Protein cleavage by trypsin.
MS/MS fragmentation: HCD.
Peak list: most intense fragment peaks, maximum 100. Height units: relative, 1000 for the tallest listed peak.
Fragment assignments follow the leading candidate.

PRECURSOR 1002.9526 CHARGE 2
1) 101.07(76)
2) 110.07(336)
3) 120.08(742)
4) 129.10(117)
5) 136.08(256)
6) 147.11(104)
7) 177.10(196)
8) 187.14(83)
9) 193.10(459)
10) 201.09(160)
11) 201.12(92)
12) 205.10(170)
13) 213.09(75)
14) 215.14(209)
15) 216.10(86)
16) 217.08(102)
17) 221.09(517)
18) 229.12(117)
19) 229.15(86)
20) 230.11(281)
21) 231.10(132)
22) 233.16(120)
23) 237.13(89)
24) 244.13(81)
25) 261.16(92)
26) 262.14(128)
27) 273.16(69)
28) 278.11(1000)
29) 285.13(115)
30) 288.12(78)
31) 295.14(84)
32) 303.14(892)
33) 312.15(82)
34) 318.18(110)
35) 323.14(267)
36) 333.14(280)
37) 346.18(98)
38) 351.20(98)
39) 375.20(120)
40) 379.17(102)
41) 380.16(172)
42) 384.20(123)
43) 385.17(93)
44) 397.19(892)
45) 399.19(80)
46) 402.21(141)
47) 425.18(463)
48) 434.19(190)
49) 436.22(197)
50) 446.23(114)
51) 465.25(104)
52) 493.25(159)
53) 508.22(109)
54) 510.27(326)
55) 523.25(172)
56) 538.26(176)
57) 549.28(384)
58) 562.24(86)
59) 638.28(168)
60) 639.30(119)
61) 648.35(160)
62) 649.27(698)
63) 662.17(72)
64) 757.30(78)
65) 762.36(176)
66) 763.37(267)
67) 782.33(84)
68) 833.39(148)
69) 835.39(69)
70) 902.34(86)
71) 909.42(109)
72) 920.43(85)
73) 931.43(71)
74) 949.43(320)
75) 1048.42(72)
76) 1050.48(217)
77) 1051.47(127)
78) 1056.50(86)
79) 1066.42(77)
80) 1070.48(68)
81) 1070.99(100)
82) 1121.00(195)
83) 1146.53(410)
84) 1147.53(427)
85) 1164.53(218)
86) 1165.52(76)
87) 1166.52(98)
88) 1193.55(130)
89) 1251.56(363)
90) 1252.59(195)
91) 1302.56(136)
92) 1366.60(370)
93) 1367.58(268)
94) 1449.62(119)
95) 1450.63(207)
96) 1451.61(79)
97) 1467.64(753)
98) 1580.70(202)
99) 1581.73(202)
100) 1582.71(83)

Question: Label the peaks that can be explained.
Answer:
mz,ion
303.14,y2 +HF
402.21,y3 +V
549.28,y4 +F
648.35,y5 +V
763.37,y6 +D
949.43,y8 +GE
1050.48,y9 +T
1164.53,y10 +N
1251.56,y11 +S
1366.60,y12 +D
1467.64,y13 +T
1580.70,y14 +I
221.09,b2 +GY
278.11,b3 +G
425.18,b4 +F
538.26,b5 +I
285.13,y2-H2O
384.20,y3-H2O
931.43,y8-H2O
1146.53,y10-H2O
1449.62,y13-H2O
1450.63,y13-NH3
193.10,a2
397.19,a4
510.27,a5
177.10,internal-GF-CO
187.14,internal-IT-CO
205.10,internal-GF
215.14,internal-IT
216.10,internal-NT
217.08,internal-TD
233.16,internal-FI-CO
237.13,internal-VH
261.16,internal-FI
288.12,internal-TGE
318.18,internal-GFI
110.07,imm. H
120.08,imm. F
136.08,imm. Y
1147.53,y10-H2O M+1

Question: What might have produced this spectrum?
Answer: GYGFITDSNTGEDVFVHF - near certain

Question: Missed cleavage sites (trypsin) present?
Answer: No.

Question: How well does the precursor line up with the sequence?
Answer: Using the theoretical m/z of 1002.9523, one obtains an error of +0.3 ppm.

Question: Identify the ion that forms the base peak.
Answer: m/z 278.11: b3, the first 3 residues (GYG), charge 1+.